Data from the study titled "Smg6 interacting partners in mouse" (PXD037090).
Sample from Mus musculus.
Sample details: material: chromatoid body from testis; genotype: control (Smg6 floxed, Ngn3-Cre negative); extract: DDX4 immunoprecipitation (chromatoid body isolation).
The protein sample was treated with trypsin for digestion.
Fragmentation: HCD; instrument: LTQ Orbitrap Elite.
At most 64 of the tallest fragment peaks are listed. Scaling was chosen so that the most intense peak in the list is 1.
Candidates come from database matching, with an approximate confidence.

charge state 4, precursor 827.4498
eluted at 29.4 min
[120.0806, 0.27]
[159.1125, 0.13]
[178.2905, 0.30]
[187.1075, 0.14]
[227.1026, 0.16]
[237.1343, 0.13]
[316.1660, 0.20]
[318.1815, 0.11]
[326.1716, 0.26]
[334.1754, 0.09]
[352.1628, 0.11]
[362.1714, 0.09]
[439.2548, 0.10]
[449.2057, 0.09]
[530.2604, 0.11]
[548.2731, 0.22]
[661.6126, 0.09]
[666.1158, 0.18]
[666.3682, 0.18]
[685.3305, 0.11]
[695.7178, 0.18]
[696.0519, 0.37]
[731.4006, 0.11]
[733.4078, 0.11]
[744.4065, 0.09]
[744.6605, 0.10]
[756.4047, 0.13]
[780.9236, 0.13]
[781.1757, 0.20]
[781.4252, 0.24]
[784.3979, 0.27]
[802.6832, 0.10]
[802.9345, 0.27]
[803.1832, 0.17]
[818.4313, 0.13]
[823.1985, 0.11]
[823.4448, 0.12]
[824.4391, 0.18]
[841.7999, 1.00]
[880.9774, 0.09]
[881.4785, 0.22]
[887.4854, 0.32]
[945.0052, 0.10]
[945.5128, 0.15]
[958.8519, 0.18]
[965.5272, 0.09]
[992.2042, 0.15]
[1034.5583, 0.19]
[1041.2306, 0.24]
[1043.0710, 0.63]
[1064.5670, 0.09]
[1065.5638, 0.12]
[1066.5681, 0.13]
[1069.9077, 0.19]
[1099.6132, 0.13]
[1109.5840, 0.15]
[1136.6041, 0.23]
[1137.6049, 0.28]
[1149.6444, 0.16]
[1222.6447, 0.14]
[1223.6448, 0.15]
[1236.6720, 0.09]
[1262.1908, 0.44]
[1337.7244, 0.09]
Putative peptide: VSFVDVHPEVIPVQLWGLVGQRREEYVR
P(correct): 90%
Runners-up: none close
Modified residues: none | Error: +0.8 ppm | Bond coverage: 13 of 27 | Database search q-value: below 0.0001 | Protein: Tudor domain-containing protein 6 (Tdrd6, P61407) | Location: 18-45 | Protein's organism: Mus musculus | Measured neutral mass: 3305.770 Da | Residues whose order the peaks leave open: P8-V10, P12-V13, G17-R28
Fragment ions:
- 120.0806: Imm-F
- 159.1125: a2+
- 187.1075: b2+
- 227.1026: int PE
- 237.1343: int VH
- 316.1660: b3-H2O+
- 326.1716: int PEV
- 334.1754: b3+
- 352.1628: int DVH
- 362.1714: int FVD
- 439.2548: int PEVI
- 449.2057: int SFVD
- 530.2604: b5-H2O+
- 548.2731: b5+
- 695.7178: y17+++
- 696.0519: y17+++ isotope
- 731.4006: y12++
- 733.4078: y18+++
- 756.4047: a7+
- 780.9236: y26++++
- 781.1757: y26++++ isotope
- 781.4252: y26++++ 2nd isotope
- 784.3979: b7+
- 802.6832: y27++++
- 802.9345: y27++++ isotope
- 803.1832: y27++++ 2nd isotope
- 823.1985: precursor-NH3++++
- 823.4448: precursor-NH3++++ isotope
- 824.4391: y13++
- 841.7999: y21+++
- 880.9774: y14++
- 887.4854: y22+++
- 945.0052: y15++
- 945.5128: y15++ isotope
- 958.8519: y24+++
- 1034.5583: y17-NH3++
- 1043.0710: y17++
- 1069.9077: y27+++
- 1099.6132: y18++
- 1222.6447: b11+
- 1223.6448: b11+ isotope
- 1262.1908: y21++